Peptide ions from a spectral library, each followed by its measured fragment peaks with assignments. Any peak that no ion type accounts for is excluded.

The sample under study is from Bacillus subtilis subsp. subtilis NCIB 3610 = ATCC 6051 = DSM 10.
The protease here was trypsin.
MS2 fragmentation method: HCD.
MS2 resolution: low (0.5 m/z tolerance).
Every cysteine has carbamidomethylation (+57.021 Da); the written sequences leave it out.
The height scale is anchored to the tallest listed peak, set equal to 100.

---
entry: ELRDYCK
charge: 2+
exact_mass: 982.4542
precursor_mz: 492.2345
mzs: [215.1,243.2,289.2,307.1,399.2,427.8,452.1,470.2,471.2,483.5,514.2,515.2,649.3,659.2,677.3,678.4,837.3,838.3]
intensities: [14,3,5,21,6,40,2,22,4,100,35,7,9,16,29,5,29,10]
annotation: ["a2","b2","y2-H2O","y2","b3","y6^2","y3-H2O","y3","y3+i","p-H2O^2","b4","b4+i","a5","b5-H2O","b5","b5+i","b6","b6+i"]
Conf.: 0.99

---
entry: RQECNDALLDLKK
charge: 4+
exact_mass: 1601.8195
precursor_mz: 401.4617
mzs: [257.2,275.2,285.2,308.8,365.5,386.2,388.2,389.2,396.2,414.2,415.1,458.3,503.2,504.2,557.1,574.2,575.2,616.4,617.4,688.1,800.5,803.2]
intensities: [30,44,94,36,48,36,50,17,24,90,22,10,80,21,10,35,10,100,29,11,12,10]
annotation: ["a2 or y2-H2O","y2","b2","y5^2","y6^2","a3","y3","y3+i","b3-H2O","b3","b3+i","y8^2","y4","y4+i","b4-NH3","b4","b4+i","y5","y5+i","b5","y7","b6"]
Conf.: 0.99

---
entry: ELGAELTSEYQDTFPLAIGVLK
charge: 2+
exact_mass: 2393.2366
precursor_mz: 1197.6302
mzs: [215.2,225.1,243.0,282.1,300.1,353.1,354.0,359.2,371.2,372.1,416.2,417.3,482.1,483.2,500.4,512.3,529.2,530.2,585.2,587.4,595.2,596.2,600.2,613.3,696.3,783.3,810.5,811.5,957.5,1058.6,1173.6]
intensities: [22,15,24,26,28,41,14,18,54,12,96,17,40,13,35,16,40,12,15,13,25,13,39,20,29,13,100,56,19,16,22]
annotation: ["a2","b2-H2O","b2","b3-H2O","b3","b4-H2O","b4-H2O+i","y3","b4","b4+i","y4","y4+i","b5-H2O","b5-H2O+i","b5","y5-NH3","y5","y5+i","a6","y11^2","b6-H2O","b6-H2O+i","y6","b6","b7-H2O","b8-H2O","y8","y8+i","y9","y10","y11"]
Conf.: 0.99

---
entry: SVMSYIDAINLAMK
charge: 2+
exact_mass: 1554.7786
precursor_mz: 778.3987
mzs: [260.1,278.2,300.2,318.1,349.1,387.1,405.1,462.2,550.1,576.1,663.2,689.2,760.3,875.3,988.4,1151.5]
intensities: [27,54,40,38,45,68,27,29,60,78,39,36,49,96,100,31]
annotation: ["y2-H2O","y2","b3-H2O","b3","y3","b4-H2O","b4","y4","b5-H2O","y5","b6-H2O","y6","y7","y8","y9","y10"]
Conf.: 0.98

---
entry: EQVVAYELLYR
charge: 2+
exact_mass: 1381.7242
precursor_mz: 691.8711
mzs: [230.1,240.1,258.1,329.2,338.1,339.1,357.1,358.0,428.2,438.2,439.0,451.1,456.3,509.2,564.3,682.7,856.4,857.4,927.5,928.5,1026.6,1125.7,1126.6]
intensities: [7,61,59,4,11,64,26,4,6,20,6,8,5,8,24,22,50,16,100,23,69,40,18]
annotation: ["a2","b2-H2O","b2","a3","y2","b3-H2O","b3","b3+i","a4","b4-H2O","b4-H2O+i","y3","b4","b5-H2O","y4","p-H2O^2","y6","y6+i","y7","y7+i","y8","y9","y9+i"]
Conf.: 0.99